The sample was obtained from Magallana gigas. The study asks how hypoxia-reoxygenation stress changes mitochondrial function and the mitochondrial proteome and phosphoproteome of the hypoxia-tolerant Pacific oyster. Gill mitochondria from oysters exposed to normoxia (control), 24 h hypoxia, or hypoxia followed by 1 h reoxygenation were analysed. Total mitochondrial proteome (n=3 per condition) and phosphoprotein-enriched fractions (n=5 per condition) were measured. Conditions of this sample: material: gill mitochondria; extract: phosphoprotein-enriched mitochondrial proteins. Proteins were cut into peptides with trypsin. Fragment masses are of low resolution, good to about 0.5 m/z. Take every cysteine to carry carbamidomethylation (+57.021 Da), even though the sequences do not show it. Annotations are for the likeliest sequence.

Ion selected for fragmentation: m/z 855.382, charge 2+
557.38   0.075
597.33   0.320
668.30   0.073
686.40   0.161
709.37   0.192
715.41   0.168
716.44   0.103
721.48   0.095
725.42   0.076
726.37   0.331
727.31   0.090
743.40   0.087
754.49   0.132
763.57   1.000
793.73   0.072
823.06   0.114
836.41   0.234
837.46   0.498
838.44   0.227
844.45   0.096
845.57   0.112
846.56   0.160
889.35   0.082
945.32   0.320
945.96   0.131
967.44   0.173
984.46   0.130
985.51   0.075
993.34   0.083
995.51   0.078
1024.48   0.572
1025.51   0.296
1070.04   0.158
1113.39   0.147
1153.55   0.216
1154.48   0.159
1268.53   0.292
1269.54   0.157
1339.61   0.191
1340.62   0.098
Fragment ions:
mz,ion
597.33,y4
726.37,y5 +E
967.44,y7 +IQ
1024.48,y8 +G
1153.55,y9 +E
1268.53,y10 +D
1339.61,y11 +A
763.57,y12^2+ +W
557.38,b5
686.40,b6 +E
743.40,b7 +G
984.46,b9 +IQ
709.37,y5-NH3
836.41,y6-H2O
754.49,y12-H2O^2+
668.30,b6-H2O
725.42,b7-H2O
715.41,a7
846.56,prec-H2O^2+
727.31,y5 iso1
985.51,b9 iso1
1025.51,y8 iso1
1154.48,y9 iso1
1269.54,y10 iso1
1340.62,y11 iso1
Sequence: ALWADEGIQECFDR
How sure: 99%
PTMs: only the fixed ones
Elemental formula: C74H108N20O25S